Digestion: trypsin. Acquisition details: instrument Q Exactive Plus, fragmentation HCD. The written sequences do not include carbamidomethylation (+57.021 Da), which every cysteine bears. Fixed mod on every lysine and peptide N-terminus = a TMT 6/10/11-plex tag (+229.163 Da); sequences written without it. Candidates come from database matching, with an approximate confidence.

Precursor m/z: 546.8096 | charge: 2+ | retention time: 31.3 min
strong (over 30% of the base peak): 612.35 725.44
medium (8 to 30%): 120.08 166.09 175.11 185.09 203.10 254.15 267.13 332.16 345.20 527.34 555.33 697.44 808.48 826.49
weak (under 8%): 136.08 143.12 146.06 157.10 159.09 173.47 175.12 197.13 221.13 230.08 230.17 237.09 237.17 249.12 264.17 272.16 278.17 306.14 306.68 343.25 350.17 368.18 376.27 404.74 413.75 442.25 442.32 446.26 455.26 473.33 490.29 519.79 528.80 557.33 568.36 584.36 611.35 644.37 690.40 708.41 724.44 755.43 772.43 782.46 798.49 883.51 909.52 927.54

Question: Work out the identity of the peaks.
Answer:
| m/z | ion |
|---|---|
| 166.09 | y1 |
| 267.13 | y2 |
| 368.18 | y3 |
| 345.20 | b1 |
| 442.25 | b2 |
| 555.33 | b3 |
| 612.35 | b4 |
| 725.44 | b5 |
| 826.49 | b6 |
| 927.54 | b7 |
| 249.12 | y2-H2O |
| 350.17 | y3-H2O |
| 808.48 | b6-H2O |
| 909.52 | b7-H2O |
| 527.34 | a3 |
| 584.36 | a4 |
| 697.44 | a5 |
| 798.49 | a6 |
| 175.11 | int(TT-CO) |
| 185.09 | int(TT-H2O) |
| 203.10 | int(TT) |
| 254.15 | int(GIT-H2O) |
| 272.16 | int(GIT) |
| 120.08 | imm(F) |
| 230.17 | tag ion |

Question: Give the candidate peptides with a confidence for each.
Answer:
  DPIGITTF | 99%

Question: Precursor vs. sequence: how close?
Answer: The m/z should be 546.8106 in theory, so the error is -1.8 ppm.

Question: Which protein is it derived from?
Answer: asparagine synthase (glutamine-hydrolyzing) (CTHT_0063130, G0SEB2, Chaetomium thermophilum), residues 129 to 136.

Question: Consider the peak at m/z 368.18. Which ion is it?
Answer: The peak at m/z 368.18 is the ion y3, which here means the last 3 residues (TTF), charge 1+.

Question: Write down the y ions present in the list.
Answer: y1, y2 and y3.